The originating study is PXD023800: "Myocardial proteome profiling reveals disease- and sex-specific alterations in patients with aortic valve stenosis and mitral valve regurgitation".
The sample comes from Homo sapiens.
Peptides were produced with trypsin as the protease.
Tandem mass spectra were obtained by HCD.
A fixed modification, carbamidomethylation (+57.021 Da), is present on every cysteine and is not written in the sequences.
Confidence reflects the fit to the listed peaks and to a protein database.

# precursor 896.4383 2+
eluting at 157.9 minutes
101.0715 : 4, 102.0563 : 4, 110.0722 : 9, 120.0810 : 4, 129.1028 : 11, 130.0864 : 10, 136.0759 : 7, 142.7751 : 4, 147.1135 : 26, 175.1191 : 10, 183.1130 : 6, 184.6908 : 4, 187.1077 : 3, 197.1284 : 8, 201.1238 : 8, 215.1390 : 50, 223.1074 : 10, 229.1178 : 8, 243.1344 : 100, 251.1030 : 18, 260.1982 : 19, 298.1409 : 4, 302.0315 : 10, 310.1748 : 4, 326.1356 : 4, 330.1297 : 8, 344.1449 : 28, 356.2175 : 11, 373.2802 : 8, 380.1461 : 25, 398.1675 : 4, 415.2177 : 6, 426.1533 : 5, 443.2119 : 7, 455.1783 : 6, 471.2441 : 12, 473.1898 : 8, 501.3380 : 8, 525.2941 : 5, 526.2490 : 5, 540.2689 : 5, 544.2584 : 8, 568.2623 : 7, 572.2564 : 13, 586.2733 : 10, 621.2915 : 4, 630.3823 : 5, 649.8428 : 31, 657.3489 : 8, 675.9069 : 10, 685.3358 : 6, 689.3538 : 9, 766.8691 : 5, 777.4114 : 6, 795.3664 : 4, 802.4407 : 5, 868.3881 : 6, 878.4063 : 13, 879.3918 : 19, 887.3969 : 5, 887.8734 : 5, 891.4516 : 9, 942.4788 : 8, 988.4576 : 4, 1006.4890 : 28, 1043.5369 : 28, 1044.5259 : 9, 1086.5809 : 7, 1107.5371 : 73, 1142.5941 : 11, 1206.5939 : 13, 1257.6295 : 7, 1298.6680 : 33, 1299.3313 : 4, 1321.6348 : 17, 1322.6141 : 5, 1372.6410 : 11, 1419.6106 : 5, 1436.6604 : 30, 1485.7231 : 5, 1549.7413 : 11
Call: LELDDVTS[Formyl]NM[Oxidation]EQIIK, probability 0.90
Modified residues: formylation on S8 and oxidation on M10 | Calculated mass: 1790.8608 Da | Mass error: +0.7 ppm | Share of listed intensity explained: 61% | Bond coverage: 13 of 14 | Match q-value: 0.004 | Measured neutral mass: 1790.862 Da
Matched peaks: 243.1344 = b2; 1107.5371 = y9; 215.1390 = a2; 1436.6604 = y12; 1043.5369 = y9-CH4SO; 1006.4890 = y8; 344.1449 = int LDD; 147.1135 = y1; 260.1982 = y2; 1321.6348 = y11; 1206.5939 = y10; 471.2441 = b4; 129.1028 = y1-H2O; 1549.7413 = y13; 356.2175 = b3; 130.0864 = y1-NH3; 586.2733 = b5; 891.4516 = y7; 229.1178 = int LD; 373.2802 = y3; 473.1898 = int ELDD; 330.1297 = int DDV; 201.1238 = int VT; 501.3380 = y4; 657.3489 = a6; 1257.6295 = y11-CH4SO; 443.2119 = int LDDV; 568.2623 = b5-H2O; 685.3358 = b6; 183.1130 = int VT-H2O; 777.4114 = y6; 1419.6106 = b12; 630.3823 = y5; 766.8691 = y13-NH3++; 102.0563 = E immonium; 101.0715 = Q immonium